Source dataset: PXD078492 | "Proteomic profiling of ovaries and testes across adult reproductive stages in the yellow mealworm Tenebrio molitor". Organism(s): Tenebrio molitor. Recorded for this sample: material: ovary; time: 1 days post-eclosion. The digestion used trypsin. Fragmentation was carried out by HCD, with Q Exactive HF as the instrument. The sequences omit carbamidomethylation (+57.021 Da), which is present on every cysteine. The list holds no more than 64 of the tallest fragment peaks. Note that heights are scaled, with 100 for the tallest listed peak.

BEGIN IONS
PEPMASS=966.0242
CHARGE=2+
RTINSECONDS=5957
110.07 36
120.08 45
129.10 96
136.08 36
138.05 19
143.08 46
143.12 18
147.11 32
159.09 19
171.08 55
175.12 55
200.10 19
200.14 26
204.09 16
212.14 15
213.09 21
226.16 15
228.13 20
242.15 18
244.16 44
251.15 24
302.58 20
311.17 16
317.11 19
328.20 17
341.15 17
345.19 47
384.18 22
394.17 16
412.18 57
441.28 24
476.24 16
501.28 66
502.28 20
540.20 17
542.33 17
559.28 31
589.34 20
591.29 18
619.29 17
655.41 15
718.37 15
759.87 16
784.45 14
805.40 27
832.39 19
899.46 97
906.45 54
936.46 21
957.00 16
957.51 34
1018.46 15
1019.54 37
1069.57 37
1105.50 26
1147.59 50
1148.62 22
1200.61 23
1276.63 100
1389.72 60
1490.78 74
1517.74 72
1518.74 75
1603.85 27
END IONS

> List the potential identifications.
KAQLTIEQLTSELATER 0.99

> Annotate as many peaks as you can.
mz,ion
175.12,y1
200.14,b2
311.17,b3-NH3
328.20,b3
441.28,b4
476.24,y4
542.33,b5
589.34,y5
655.41,b6
718.37,y6
784.45,b7
805.40,y7
906.45,y8
957.00,prec-H2O++
957.51,prec-NH3++
1019.54,y9
1147.59,y10
1276.63,y11
1389.72,y12
1490.78,y13
1603.85,y14

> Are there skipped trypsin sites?
n = 1; after K1.

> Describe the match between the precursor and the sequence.
The theoretical m/z is 966.0258, which gives an error of -1.7 ppm.